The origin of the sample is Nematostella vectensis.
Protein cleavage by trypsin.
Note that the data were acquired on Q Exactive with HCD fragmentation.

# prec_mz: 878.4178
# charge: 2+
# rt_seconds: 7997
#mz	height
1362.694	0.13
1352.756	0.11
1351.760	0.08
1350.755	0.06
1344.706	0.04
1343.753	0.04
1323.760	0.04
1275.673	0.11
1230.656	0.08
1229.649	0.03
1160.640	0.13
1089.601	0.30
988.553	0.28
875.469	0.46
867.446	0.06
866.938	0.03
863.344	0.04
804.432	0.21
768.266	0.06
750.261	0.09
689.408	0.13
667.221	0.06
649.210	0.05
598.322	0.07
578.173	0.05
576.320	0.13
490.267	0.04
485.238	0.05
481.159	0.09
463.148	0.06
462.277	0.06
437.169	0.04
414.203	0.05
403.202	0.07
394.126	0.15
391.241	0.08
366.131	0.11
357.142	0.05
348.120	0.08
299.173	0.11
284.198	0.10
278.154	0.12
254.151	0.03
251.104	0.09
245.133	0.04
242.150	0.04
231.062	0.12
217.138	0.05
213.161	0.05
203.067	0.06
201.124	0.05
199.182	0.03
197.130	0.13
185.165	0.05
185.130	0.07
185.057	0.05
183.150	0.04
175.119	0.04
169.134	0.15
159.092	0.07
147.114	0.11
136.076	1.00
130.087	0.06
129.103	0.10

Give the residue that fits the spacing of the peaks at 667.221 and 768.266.
Spacing 101.045 -> threonine (T), residue mass 101.048.

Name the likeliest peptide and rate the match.
  DDYSDATLADINALMK 99%

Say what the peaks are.
y(1) +K = 147.114, y(2) +M = 278.154, y(3) +L = 391.241, y(4) +A = 462.277, y(5) +N = 576.320, y(6) +I = 689.408, y(7) +D = 804.432, y(8) +A = 875.469, y(9) +L = 988.553, y(10) +T = 1089.601, y(11) +A = 1160.640, y(12) +D = 1275.673, y(13) +S = 1362.694, b(2) +DD = 231.062, b(3) +Y = 394.126, b(4) +S = 481.159, b(6) +DA = 667.221, b(7) +T = 768.266, y(1)-18 = 129.103, y(1)-17 = 130.087, b(4)-18 = 463.148, b(5)-18 = 578.173, b(6)-18 = 649.210, b(7)-18 = 750.261, b(8)-18 = 863.344, a(2) = 203.067, a(3) = 366.131, internal LA = 185.130, internal LM-28 = 217.138, internal LM = 245.133, internal YS = 251.104, internal INA = 299.173, internal ADIN = 414.203, internal YSDA = 437.169, immonium Y = 136.076